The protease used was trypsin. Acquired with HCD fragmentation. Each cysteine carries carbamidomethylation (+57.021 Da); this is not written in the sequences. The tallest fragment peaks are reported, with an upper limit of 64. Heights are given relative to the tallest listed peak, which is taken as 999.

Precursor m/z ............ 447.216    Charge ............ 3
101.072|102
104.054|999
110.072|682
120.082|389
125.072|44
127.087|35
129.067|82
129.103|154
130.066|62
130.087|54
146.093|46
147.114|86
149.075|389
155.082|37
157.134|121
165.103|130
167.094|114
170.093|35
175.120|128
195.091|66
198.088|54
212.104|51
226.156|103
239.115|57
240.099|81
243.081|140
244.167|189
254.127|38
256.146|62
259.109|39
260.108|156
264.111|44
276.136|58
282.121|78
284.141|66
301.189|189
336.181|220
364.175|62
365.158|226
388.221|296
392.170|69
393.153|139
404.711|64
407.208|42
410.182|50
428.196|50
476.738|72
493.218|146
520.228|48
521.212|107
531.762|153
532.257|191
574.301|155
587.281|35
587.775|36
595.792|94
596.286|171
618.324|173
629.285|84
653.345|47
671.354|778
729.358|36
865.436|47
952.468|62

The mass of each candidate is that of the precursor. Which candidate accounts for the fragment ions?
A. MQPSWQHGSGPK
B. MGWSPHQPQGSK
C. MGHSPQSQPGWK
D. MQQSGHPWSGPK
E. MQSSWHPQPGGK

Final answer: D, MQQSGHPWSGPK.

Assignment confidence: 99%
Peak identities:
104.05,immonium M
671.35,y6
110.07,immonium H
388.22,y4
336.18,y6++
532.26,y10-NH3++
244.17,y2
301.19,y3
596.29,y11-NH3++
260.11,b2
574.30,y5
129.10,y1-H2O
531.76,y10-H2O++
243.08,b2-NH3
226.16,y2-H2O
101.07,immonium Q
595.79,y11-H2O++
147.11,y1
282.12,int. SGH
476.74,y9++
284.14,int. PW
404.71,y7++
256.15,int. PW-CO
952.47,y9
130.09,y1-NH3
410.18,int. QSGH
428.20,int. PWSG
520.23,b9++
653.35,y6-H2O
865.44,y8
264.11,int. SGH-H2O
155.08,int. GP
127.09,int. GP-CO